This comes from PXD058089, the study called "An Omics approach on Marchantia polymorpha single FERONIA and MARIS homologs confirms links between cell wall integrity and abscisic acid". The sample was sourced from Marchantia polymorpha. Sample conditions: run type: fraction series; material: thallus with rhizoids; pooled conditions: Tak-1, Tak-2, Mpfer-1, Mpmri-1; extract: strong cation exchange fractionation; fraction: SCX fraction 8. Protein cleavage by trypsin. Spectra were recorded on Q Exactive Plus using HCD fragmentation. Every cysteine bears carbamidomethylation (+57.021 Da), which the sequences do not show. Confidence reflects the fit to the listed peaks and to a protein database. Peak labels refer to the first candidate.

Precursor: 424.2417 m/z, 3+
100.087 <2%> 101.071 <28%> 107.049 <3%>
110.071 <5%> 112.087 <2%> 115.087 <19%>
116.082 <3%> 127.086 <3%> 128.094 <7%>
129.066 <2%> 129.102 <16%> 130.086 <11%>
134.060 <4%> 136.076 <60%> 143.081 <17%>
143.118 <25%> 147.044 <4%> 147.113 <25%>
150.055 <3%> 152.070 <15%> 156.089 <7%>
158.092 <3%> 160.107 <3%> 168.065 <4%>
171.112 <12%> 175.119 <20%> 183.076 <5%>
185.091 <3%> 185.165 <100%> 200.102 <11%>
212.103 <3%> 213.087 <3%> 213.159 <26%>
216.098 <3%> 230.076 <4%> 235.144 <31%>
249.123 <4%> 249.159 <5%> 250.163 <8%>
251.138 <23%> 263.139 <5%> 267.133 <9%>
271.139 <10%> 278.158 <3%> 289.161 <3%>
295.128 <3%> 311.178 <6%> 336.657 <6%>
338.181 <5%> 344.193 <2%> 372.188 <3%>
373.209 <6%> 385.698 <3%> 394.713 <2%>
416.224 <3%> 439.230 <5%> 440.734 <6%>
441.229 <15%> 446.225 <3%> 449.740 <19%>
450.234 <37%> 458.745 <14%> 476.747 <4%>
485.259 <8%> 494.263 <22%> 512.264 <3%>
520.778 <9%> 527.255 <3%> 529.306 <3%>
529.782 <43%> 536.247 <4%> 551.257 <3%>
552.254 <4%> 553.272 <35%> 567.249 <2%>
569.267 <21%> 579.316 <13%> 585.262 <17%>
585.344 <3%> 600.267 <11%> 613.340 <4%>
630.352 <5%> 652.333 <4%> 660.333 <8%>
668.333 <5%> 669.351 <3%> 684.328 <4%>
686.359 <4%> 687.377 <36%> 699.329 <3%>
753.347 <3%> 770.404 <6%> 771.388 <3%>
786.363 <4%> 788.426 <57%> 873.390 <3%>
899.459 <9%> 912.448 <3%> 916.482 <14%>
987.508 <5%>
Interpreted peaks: 101.071 (immonium Q), 112.087 (immonium R-NH3), 115.087 (int(AA-CO)), 129.102 (y1-H2O), 130.086 (y1-NH3), 143.081 (int(AA)), 143.118 (int(VA-CO)), 147.113 (y1), 171.112 (int(VA)), 185.165 (a2), 200.102 (int(AQ)), 213.159 (b2), 271.139 (int(AAQ)), 344.193 (y6²⁺), 372.188 (int(AAQT)), 373.209 (y3), 394.713 (y7²⁺), 416.224 (int(TGTR)), 449.740 (y8-H2O²⁺), 450.234 (y8-NH3²⁺), 458.745 (y8²⁺), 485.259 (y9-H2O²⁺), 494.263 (y9²⁺), 520.778 (y10-H2O²⁺), 529.306 (y4), 529.782 (y10²⁺), 579.316 (y11²⁺), 630.352 (y5), 687.377 (y6), 788.426 (y7), 899.459 (y8-NH3), 916.482 (y8)
Putative peptide: LVAAQTGTRPEK 0.99
Mods: none
Chemical formula: C54H95N17O18
Intensity explained: 56%
Bond coverage: 10 of 11
Protein match: Ubiquitin-like domain-containing protein (Mp_1g22810, A0AAF6AT87)
Organism: Marchantia polymorpha
Observed mass: 1269.703 Da
Order taken from the database: P10-E11